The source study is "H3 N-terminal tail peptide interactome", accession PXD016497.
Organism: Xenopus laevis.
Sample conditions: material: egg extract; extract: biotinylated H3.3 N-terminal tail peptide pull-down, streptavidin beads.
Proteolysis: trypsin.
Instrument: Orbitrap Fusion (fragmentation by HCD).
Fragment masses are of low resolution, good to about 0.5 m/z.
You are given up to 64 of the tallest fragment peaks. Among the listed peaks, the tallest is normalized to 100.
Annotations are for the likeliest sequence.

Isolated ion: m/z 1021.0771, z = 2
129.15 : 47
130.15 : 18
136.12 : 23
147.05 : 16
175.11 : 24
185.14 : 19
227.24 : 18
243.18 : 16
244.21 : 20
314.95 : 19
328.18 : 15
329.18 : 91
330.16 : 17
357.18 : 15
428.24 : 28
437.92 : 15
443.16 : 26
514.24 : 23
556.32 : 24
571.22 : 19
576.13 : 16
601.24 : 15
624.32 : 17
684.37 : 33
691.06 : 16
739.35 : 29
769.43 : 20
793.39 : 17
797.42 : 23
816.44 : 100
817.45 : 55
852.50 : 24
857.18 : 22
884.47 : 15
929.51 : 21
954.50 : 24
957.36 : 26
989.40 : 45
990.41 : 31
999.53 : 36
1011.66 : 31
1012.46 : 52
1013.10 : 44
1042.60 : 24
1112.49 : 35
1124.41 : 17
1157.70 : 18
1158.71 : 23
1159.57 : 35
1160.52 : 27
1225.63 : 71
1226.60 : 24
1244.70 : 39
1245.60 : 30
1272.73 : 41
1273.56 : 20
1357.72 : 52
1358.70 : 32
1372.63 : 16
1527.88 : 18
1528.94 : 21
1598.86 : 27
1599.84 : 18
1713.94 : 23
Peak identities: 136.12 [Y immonium], 175.11 [y1], 328.18 [b3], 329.18 [y3], 428.24 [y4], 443.16 [b4], 514.24 [b5], 556.32 [y5], 571.22 [b6], 684.37 [b7], 769.43 [a8], 797.42 [b8], 816.44 [y7], 817.45 [y7 M+1], 884.47 [b9], 929.51 [y8], 999.53 [b10], 1012.46 [prec-H2O²⁺], 1042.60 [y9], 1112.49 [b11], 1157.70 [y10], 1225.63 [b12], 1226.60 [b12 M+1], 1244.70 [y11], 1245.60 [y11 M+1], 1357.72 [y12], 1358.70 [y12 M+1], 1527.88 [y14], 1528.94 [y14 M+1], 1598.86 [y15], 1599.84 [y15 M+1], 1713.94 [y16]
Top candidate: KAQDAGLLSDIIPYKVPGR, near certain
Modified residues: none; Formula: C92H153N25O27; Calculated monoisotopic mass: 2040.1368 Da; Bond coverage: 14 of 18; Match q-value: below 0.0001; Measured neutral mass: 2040.140 Da; Residues the ladder does not order: K1-Q3, P13-Y14, P17-G18